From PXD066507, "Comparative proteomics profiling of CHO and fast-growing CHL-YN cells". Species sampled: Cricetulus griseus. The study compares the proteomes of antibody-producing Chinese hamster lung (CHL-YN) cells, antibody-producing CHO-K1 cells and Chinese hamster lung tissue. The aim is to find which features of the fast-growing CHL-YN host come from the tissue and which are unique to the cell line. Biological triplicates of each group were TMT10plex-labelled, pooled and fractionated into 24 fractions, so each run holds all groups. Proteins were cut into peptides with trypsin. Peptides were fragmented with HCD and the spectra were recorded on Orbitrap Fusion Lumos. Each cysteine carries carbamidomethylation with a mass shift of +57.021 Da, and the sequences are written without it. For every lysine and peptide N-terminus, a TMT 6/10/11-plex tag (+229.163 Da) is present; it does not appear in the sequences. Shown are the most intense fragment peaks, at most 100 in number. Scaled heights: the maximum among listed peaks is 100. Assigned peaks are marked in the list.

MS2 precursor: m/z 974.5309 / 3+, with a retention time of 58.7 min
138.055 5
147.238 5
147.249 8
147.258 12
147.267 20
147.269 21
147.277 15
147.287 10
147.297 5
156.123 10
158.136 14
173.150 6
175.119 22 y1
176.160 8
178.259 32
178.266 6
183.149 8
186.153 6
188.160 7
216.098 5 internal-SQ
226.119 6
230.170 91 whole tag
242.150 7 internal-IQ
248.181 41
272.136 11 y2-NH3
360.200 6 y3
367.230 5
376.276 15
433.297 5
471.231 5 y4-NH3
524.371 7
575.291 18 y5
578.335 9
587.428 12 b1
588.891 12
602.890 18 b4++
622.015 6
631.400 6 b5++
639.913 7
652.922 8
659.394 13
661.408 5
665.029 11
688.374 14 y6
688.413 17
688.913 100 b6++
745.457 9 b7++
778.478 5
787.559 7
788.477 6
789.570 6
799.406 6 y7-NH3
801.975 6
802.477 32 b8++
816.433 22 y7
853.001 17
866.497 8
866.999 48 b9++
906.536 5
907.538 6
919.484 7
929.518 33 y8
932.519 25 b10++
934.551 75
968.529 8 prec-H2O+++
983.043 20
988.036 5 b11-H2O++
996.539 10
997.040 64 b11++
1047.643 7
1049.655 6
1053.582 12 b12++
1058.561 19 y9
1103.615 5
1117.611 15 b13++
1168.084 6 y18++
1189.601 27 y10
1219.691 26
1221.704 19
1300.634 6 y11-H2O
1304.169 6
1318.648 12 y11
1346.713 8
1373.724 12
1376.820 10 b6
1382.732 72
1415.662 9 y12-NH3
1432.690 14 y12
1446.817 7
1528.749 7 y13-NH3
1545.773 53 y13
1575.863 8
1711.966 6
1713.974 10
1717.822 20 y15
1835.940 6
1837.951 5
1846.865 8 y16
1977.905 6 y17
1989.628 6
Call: KKMEGDLNEMEIQLSQANR
ID confidence: 0.99
Monoisotopic mass: 2920.5719 Da | Precursor mass error: -0.4 ppm | Explained intensity: 51% | Bond coverage: 16 of 18 | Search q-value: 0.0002 | Observed mass: 2920.571 Da | Order not fixed by the main ion series: S15-Q16, A17-N18